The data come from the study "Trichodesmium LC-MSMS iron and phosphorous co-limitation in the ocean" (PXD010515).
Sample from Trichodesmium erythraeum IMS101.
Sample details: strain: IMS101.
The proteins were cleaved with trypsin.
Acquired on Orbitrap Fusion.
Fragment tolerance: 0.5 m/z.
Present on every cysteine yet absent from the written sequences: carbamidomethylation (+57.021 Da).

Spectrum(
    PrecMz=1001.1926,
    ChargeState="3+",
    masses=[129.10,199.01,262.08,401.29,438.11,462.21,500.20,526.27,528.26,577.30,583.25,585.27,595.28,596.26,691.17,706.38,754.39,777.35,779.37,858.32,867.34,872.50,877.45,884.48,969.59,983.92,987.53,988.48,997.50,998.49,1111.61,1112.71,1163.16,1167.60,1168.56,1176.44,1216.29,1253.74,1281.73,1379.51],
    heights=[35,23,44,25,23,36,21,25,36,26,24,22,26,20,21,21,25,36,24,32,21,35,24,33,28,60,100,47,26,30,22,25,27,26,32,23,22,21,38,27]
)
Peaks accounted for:
| m/z | ion |
|---|---|
| 262.08 | y2 +KD |
| 462.21 | y4 +SI |
| 577.30 | y5 +D |
| 777.35 | y7 +SI |
| 987.53 | y9 +PL |
| 884.48 | b8 |
| 997.50 | b9 +L |
| 1167.60 | b11 +LG |
| 1216.29 | y23-H2O 2+ |
| 867.34 | b8-NH3 |
| 969.59 | a9 or y9-H2O |
| 988.48 | y9 13C |
Peptide call: VIRPSEAMLLGLTTN(deam)GNM(ox)VPLSIDSIKD (confidence 0.25); alternatively VIRPSEAMLLGLTTNGN(deam)M(ox)VPLSIDSIKD (confidence 0.05); alternatively none of these (confidence 0.70)
Neutral mass: 3000.556 Da